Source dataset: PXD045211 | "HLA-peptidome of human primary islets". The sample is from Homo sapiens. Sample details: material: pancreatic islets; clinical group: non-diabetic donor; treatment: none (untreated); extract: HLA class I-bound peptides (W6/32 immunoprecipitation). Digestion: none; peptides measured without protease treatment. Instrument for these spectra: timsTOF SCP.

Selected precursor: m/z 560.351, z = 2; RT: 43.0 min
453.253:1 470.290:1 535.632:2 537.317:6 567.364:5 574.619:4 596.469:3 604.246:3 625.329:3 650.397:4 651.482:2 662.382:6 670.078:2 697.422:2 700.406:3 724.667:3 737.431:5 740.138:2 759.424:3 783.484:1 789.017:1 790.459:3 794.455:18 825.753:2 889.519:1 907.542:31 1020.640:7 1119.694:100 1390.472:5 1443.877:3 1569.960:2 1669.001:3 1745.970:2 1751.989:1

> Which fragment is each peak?
1119.694 [precursor]; 907.542 [y8]; 794.455 [y7]; 1020.640 [y9]; 537.317 [y4]; 737.431 [y6]; 650.397 [y5]; 470.290 [b5]; 889.519 [y8-H2O]

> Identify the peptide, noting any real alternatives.
- VLLGSLFSRK | 99%

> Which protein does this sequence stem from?
Bcl-2-like protein 1 (BCL2L1, Q07817), residues 224 to 233.

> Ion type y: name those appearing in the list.
y4, y5, y6, y7, y8 and y9.